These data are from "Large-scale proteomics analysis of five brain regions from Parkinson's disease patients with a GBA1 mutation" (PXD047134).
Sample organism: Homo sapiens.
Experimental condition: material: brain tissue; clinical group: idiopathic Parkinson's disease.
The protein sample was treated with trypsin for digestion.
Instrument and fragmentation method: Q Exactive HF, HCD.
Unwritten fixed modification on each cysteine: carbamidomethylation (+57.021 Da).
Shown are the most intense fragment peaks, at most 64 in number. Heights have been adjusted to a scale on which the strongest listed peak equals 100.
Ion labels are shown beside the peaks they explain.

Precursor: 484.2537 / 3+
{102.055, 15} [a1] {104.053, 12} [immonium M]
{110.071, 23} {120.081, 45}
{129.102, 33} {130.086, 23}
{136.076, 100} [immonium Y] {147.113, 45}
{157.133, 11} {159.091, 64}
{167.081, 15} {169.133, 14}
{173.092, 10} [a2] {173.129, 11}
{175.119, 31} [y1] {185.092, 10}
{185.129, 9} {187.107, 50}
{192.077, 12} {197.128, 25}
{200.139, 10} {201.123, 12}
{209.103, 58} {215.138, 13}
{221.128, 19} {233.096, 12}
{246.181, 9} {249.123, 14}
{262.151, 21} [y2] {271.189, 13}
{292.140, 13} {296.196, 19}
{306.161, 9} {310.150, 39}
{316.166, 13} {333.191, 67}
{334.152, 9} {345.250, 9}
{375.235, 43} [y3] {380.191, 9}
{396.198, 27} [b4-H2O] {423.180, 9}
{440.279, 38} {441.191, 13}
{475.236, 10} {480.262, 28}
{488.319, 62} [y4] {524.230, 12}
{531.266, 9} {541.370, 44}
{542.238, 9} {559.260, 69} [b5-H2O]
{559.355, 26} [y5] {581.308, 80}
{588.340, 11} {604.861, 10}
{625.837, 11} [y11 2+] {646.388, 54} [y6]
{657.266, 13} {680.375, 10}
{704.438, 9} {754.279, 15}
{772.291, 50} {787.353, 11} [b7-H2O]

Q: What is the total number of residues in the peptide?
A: Its length is 13 residues.

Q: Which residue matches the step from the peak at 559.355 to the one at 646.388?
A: The residue mass of serine (S) is 87.032, which matches the gap of 87.033.

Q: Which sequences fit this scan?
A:
1. EAGRYPMSALLSR, probability 0.99
Probably mixed in: AHTMTDDVTFWK, 3+, precursor 484.56. Ions: 147.113 -> y1; 209.103 -> b2; 310.150 -> b3; 333.191 -> y2; 441.191 -> b4; 480.262 -> y3; 542.238 -> b5; 581.308 -> y4; 657.266 -> b6; 680.375 -> y5; 772.291 -> b7